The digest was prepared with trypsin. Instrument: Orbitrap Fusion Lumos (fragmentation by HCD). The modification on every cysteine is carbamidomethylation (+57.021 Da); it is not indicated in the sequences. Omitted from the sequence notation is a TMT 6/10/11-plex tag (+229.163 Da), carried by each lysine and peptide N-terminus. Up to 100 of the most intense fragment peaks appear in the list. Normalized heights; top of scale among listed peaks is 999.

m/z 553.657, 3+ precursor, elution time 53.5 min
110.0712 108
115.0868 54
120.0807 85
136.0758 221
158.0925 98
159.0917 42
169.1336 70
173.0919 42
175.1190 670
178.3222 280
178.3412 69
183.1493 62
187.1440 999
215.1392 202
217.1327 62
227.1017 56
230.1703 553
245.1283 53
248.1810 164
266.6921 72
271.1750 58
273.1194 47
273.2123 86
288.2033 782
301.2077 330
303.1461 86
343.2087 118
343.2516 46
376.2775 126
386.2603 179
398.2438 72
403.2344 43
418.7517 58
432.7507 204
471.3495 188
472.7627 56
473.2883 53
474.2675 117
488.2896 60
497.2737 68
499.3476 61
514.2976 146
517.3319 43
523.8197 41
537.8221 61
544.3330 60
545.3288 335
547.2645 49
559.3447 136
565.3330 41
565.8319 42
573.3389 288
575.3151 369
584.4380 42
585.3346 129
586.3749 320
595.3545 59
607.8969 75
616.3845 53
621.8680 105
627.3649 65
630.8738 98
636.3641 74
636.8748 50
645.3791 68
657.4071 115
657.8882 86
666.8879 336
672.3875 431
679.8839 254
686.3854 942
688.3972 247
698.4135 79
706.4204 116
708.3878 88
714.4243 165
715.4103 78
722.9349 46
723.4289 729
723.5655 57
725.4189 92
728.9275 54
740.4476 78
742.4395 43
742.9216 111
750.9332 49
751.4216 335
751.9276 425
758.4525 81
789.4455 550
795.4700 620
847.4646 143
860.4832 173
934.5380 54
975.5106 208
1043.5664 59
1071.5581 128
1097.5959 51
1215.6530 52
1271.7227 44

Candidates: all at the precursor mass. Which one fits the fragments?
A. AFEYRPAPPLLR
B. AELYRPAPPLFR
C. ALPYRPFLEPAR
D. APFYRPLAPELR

Answer D: APFYRPLAPELR.

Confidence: 0.99
Ion assignments: 120.08 immonium F | 136.08 immonium Y | 158.09 y1-NH3 | 175.12 y1 | 230.17 cleaved tag | 271.18 y2-NH3 | 273.21 a1 | 288.20 y2 | 301.21 b1 | 398.24 y7²⁺ | 432.75 b5²⁺ | 472.76 b6-NH3²⁺ | 497.27 y4-NH3 | 514.30 y4 | 517.33 a3 | 537.82 b7²⁺ | 545.33 b3 | 573.34 b8²⁺ | 585.33 y5 | 621.87 b9²⁺ | 679.88 y11²⁺ | 686.39 b10²⁺ | 698.41 y6 | 708.39 b4 | 742.92 b11²⁺ | 795.47 y7 | 847.46 b5-NH3 | 934.54 y8-NH3 | 1097.60 y9-NH3